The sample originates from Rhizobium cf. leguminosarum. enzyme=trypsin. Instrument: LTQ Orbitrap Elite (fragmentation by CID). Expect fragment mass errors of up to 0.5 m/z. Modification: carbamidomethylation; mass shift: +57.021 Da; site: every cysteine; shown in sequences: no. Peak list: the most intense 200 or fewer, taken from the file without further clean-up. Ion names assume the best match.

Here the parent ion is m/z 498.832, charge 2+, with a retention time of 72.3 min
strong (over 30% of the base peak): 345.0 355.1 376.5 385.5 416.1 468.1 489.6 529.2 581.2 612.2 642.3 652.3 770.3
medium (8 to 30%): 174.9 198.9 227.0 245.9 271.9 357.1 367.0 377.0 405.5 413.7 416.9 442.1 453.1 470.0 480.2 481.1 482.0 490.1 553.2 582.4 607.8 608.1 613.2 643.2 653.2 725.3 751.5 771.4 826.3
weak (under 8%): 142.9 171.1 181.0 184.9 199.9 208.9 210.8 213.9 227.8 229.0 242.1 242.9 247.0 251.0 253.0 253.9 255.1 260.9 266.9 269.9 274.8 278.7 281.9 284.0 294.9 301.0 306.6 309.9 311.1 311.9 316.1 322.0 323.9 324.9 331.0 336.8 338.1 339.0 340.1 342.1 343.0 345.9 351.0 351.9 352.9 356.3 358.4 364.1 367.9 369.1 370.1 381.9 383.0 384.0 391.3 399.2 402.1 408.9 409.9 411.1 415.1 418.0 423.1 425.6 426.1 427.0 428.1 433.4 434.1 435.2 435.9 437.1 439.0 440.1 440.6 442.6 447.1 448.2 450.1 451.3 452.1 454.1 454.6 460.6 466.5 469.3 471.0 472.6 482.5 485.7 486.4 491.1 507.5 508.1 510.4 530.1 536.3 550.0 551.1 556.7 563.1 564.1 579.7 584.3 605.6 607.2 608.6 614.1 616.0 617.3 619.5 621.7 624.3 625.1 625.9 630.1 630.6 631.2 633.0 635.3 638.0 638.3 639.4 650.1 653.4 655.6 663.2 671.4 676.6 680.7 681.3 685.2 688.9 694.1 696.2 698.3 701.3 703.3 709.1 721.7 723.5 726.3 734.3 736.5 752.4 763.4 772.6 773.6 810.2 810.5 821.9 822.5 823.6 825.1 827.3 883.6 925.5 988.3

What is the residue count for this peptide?
The peptide is 9 residues long.

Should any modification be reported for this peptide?
No modification to report.

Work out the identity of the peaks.
770.3 (y7), 416.1 (y4), 581.2 (b5), 529.2 (y5), 642.3 (y6), 385.5 (y7²⁺), 345.0 (y3), 652.3 (b6), 489.6 (prec-H2O²⁺), 355.1 (b3), 468.1 (b4), 227.0 (b2), 771.4 (y7 M+1), 245.9 (y2), 198.9 (a2), 442.1 (y8²⁺), 643.2 (y6 M+1), 751.5 (b7), 174.9 (y1), 416.9 (y4 M+1), 653.2 (b6 M+1), 582.4 (b5 M+1), 530.1 (y5 M+1), 822.5 (b8), 356.3 (b3 M+1), 338.1 (b3-NH3), 823.6 (b8 M+1)

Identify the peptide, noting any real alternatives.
{"ILQLLAVAR": 0.99}

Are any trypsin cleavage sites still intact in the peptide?
No, none.

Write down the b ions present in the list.
b2, b3, b4, b5, b6, b7 and b8.